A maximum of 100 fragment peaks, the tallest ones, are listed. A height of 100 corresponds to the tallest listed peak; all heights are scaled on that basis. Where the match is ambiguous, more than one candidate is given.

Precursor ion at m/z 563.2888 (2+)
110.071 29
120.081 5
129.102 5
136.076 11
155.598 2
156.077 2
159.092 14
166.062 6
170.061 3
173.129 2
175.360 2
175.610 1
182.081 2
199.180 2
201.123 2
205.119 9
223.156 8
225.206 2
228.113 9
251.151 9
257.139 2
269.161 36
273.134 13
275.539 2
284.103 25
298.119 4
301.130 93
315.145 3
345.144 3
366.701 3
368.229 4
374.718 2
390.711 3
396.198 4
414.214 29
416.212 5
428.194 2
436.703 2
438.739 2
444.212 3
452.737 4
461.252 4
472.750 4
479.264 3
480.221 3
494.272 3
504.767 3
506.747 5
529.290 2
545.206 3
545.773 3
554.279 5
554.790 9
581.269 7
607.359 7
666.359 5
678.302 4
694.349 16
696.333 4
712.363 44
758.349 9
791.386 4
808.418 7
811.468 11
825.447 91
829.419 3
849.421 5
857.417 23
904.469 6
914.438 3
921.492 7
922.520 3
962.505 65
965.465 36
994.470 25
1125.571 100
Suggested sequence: YHITDQVHL - very high
Elemental formula: C51H76N14O15; Precursor mass error: +1.4 ppm; Backbone bonds with an ion: 6 of 8; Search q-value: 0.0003; Protein match: N-acetyllactosaminide beta-1,3-N-acetylglucosaminyltransferase 2 (B3GNT2, Q9NY97); Location: 320-328; Organism: Homo sapiens
Peak annotations: parent+ 1125.571, b2+ 301.130, y7+ 825.447, y8+ 962.505, y6+ 712.363, y2+ 269.161, H immonium 110.071, b3+ 414.214, b8+ 994.470, b7+ 857.417, y6-H2O+ 694.349, a2+ 273.134, Y immonium 136.076, b6+ 758.349, y2-H2O+ 251.151, y7-NH3+ 808.418, parent-H2O++ 554.279, y3+ 368.229, y8-H2O++ 472.750, a7+ 829.419, int. DQVH 480.221, int. TDQV 444.212, y4-NH3+ 479.264

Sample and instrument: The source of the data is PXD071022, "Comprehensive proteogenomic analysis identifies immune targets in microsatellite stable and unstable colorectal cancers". The sample analysed here came from Homo sapiens. Recorded for this sample: material: primary tumor tissue (colon); clinical group: colorectal adenocarcinoma; extract: HLA class I peptides (W6/32 immunoprecipitation). There was no protease digestion in this experiment. Instrument = Orbitrap Ascend.